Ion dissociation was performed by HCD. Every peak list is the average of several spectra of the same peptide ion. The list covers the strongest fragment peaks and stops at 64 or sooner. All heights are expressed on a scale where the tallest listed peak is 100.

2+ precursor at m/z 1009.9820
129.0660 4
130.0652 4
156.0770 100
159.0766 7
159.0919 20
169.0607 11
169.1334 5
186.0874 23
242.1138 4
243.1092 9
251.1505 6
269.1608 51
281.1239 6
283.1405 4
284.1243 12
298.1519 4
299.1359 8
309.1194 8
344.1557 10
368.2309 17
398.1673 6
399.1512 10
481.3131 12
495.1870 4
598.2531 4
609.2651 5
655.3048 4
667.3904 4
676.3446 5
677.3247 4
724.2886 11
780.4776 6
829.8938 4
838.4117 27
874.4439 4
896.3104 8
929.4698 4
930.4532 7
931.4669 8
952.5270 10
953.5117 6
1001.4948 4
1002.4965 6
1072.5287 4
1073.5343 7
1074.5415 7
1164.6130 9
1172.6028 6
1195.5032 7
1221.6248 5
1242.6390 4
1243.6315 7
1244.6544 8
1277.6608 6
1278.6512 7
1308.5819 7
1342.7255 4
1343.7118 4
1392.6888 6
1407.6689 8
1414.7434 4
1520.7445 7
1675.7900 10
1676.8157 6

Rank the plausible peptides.
GQGTPGENGGPN(deam)GDLWLVIH
Conf.: 98%

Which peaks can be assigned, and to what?
y(1) = 156.0770 | internal-GT = 159.0766 | imm(W) = 159.0919 | b(2)-17 = 169.0607 | b(2) = 186.0874 | b(3) = 243.1092 | y(2)-18 = 251.1505 | y(2) = 269.1608 | internal-PGE = 284.1243 | b(4) = 344.1557 | y(3) = 368.2309 | internal-PGEN = 398.1673 | y(4) = 481.3131 | b(7)-18 = 609.2651 | y(5) = 667.3904 | b(8)-17 = 724.2886 | y(6) = 780.4776 | y(16)-17^2+ = 829.8938 | y(16)^2+ = 838.4117 | y(8) = 952.5270 | y(10) = 1164.6130 | y(11) = 1221.6248 | y(12) = 1278.6512 | y(13) = 1392.6888 | y(16) = 1675.7900 | y(16) isotope = 1676.8157

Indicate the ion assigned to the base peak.
At m/z 156.0770: y(1), corresponding to the last residue (H), charge 1+.

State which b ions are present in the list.
b2, b3 and b4.